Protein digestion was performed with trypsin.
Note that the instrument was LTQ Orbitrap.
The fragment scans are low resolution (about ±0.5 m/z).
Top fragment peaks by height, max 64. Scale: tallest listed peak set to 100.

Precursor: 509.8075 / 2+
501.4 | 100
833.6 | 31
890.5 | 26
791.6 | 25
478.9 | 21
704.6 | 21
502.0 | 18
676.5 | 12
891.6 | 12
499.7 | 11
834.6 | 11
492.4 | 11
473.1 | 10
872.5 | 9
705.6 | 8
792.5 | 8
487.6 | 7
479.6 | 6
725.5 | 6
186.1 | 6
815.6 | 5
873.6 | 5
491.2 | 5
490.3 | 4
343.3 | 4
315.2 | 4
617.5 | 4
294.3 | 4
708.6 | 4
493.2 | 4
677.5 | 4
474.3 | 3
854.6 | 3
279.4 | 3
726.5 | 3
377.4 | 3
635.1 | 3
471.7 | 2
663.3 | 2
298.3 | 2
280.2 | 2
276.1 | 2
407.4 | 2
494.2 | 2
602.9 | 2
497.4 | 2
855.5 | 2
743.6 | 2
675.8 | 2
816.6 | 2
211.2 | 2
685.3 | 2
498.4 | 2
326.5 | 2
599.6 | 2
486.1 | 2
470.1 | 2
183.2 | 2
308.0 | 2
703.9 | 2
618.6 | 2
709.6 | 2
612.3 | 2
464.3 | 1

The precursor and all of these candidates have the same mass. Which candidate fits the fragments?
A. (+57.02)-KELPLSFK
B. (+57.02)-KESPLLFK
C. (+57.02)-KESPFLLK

Best fit: B

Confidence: highly likely
Explained peaks: [(186.1, "b(1)"), (294.3, "y(2)"), (298.3, "b(2)-NH3"), (315.2, "b(2)"), (407.4, "y(3)"), (617.5, "y(5)"), (618.6, "y(5) 13C"), (704.6, "y(6)"), (705.6, "y(6) 13C"), (708.6, "b(6)-NH3"), (709.6, "b(6)-NH3 13C"), (725.5, "b(6)"), (726.5, "b(6) 13C"), (815.6, "y(7)-H2O"), (833.6, "y(7)"), (834.6, "y(7) 13C"), (854.6, "b(7)-H2O"), (872.5, "b(7)"), (873.6, "b(7) 13C")]